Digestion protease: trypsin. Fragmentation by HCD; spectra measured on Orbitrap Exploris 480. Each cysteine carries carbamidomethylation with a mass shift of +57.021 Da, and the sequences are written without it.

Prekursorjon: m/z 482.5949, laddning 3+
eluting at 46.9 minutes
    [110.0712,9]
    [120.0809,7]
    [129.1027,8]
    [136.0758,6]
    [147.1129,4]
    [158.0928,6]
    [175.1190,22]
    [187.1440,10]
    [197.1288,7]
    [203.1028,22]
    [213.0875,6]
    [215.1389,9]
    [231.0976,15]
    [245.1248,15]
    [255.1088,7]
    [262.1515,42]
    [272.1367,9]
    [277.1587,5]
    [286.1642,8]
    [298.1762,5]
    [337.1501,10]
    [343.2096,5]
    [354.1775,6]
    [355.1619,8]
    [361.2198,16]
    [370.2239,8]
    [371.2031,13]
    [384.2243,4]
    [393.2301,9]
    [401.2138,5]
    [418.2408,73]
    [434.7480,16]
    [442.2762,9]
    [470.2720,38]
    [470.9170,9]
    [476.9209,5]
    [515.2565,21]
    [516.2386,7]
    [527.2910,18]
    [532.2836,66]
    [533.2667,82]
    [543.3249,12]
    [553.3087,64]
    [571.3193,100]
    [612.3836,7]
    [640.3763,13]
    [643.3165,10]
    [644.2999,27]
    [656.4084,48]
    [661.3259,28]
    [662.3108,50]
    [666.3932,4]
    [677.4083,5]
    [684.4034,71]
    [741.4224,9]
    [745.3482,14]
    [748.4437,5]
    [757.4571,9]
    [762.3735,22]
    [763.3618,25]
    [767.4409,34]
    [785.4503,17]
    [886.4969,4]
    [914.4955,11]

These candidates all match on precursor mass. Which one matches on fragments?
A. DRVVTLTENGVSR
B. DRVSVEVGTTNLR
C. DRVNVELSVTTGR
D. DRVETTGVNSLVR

A
Matching b and y ions: 16 for A, 3 for B, 3 for C and 3 for D.

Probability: 99%
Matched peaks:
158.0928	y_1-NH3
175.1190	y_1
187.1440	internal-TL-CO
197.1288	internal-TL-H2O
203.1028	internal-TE-CO
213.0875	internal-TE-H2O
215.1389	internal-TL
231.0976	internal-TE
245.1248	y_2-NH3
255.1088	b_2-NH3
262.1515	y_2
272.1367	b_2
277.1587	b_5-H2O²⁺
286.1642	b_5²⁺
343.2096	a_3
354.1775	b_3-NH3
361.2198	y_3
371.2031	b_3
384.2243	b_7-H2O²⁺
393.2301	b_7²⁺
401.2138	y_4-NH3
418.2408	y_4
442.2762	a_4
470.2720	b_4
476.9209	precursor-NH3³⁺
515.2565	y_5-NH3
532.2836	y_5
543.3249	a_5
553.3087	b_5-H2O
571.3193	b_5
643.3165	y_6-H2O
644.2999	y_6-NH3
656.4084	a_6
661.3259	y_6
666.3932	b_6-H2O
684.4034	b_6
745.3482	y_7-NH3
757.4571	a_7
762.3735	y_7
767.4409	b_7-H2O
785.4503	b_7
886.4969	a_8
914.4955	b_8